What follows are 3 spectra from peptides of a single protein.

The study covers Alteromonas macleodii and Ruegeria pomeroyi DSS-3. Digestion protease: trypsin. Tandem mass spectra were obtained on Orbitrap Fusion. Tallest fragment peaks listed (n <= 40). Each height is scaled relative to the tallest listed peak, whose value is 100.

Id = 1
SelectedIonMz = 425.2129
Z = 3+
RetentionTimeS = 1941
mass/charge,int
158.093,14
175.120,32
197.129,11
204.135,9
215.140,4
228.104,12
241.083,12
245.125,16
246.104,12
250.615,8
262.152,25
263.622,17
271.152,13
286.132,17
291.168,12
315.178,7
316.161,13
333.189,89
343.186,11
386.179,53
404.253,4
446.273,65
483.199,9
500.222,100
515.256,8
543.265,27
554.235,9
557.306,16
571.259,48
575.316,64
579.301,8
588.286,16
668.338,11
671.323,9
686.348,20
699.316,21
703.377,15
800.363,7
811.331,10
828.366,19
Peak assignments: b4 at 500.222; y3 at 333.189; y4 at 446.273; y5 at 575.316; b3 at 386.179; b5 at 571.259; y1 at 175.120; a5 at 543.265; y2 at 262.152; b6 at 699.316; y6-NH3 at 686.348; b7 at 828.366; b5^2+ at 286.132; y5-H2O at 557.306; y2-NH3 at 245.125; y6 at 703.377; y1-NH3 at 158.093; y3-NH3 at 316.161; b2 at 271.152; y6-H2O^2+ at 343.186; b7-NH3 at 811.331; b5-NH3 at 554.235; b4-NH3 at 483.199; a6 at 671.323; b4^2+ at 250.615; y3-H2O at 315.178; a7 at 800.363
Rank 1: RNDNAQEIASR
Estimated confidence: secure, 99%
Competing matches: none found

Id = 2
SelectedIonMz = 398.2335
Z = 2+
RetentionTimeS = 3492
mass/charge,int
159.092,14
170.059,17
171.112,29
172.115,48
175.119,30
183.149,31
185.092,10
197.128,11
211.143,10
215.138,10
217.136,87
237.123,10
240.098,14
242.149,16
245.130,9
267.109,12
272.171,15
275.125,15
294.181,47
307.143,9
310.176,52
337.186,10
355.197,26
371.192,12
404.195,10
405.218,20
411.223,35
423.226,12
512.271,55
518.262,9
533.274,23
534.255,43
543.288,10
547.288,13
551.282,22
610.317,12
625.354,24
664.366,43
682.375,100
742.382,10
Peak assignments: y6 at 682.375; y4 at 512.271; y2 at 310.176; y6-H2O at 664.366; y3 at 411.223; b2 at 171.112; y5 at 625.354
Rank 1: LGITTYK
Estimated confidence: secure, 99%
Competing matches: none found

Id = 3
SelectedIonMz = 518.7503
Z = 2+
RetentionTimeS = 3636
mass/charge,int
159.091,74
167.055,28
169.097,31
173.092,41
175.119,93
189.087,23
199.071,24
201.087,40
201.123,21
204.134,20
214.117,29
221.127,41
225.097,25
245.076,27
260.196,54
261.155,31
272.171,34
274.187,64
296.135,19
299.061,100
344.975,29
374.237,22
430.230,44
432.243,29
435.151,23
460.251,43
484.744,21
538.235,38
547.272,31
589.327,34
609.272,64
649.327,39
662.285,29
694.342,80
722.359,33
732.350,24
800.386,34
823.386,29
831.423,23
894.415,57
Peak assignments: y6 at 694.342; y8 at 894.415; y2 at 260.196; y5 at 547.272; b7 at 662.285; y7 at 823.386; y4 at 432.243; b3 at 214.117; internal-FDGD at 435.151
Rank 1: AAAEFDGDLK
Estimated confidence: secure, 99%
Competing matches: none found
Likely co-fragmented peptide: SHAQNALIQSQLGGK [z=3] - y2 at 204.134; b2 at 225.097; y3 at 261.155; b3 at 296.135; y4 at 374.237; b5 at 538.235; y6 at 589.327; b6 at 609.272; b7 at 722.359

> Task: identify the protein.
Pyruvate ferredoxin/flavodoxin oxidoreductase family protein (SPO1873, Q5LS95, Ruegeria pomeroyi).

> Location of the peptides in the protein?
LGITTYK (306-312), RNDNAQEIASR (419-429), AAAEFDGDLK (999-1008).

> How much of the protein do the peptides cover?
2%, that is 28 of 1139 residues.